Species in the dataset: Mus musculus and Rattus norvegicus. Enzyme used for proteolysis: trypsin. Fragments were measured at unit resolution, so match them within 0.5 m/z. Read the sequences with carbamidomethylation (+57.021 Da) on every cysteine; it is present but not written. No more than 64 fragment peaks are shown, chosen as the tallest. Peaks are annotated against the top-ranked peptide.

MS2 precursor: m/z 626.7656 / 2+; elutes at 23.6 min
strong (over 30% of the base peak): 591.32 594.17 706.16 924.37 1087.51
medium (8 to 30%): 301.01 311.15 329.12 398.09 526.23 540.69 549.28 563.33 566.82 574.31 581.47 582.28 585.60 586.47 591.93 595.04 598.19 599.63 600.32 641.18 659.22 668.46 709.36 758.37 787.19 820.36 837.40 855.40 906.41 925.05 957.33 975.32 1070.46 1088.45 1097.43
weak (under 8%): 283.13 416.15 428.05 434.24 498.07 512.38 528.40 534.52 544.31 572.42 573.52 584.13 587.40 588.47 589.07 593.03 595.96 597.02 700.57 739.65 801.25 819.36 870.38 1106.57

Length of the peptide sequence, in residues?
It has 10 residues.

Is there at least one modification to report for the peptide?
The answer is yes: formylation on the N-terminus.

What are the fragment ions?
434.24 (y4), 594.17 (y5), 709.36 (y6), 837.40 (y7), 924.37 (y8), 1087.51 (y9), 329.12 (b2), 416.15 (b3), 659.22 (b5), 820.36 (y7-NH3), 1070.46 (y9-NH3), 311.15 (b2-H2O), 398.09 (b3-H2O), 526.23 (b4-H2O), 641.18 (b5-H2O), 801.25 (b6-H2O), 975.32 (b8-H2O), 906.41 (y8-H2O or b7), 595.04 (y5 iso1)

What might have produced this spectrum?
(fo)-HYSQDCSSIK
How sure: probable
Other contenders: n/a

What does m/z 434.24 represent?
The peak at m/z 434.24 is the ion y4, which here means the last 4 residues (SSIK), charge 1+.

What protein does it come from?
Rho GTPase-activating protein 23 (Arhgap23, Q69ZH9, Mus musculus), residues 592 to 601 (not unique: other genes encoding it, 1).

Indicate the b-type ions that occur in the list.
b2, b3 and b5.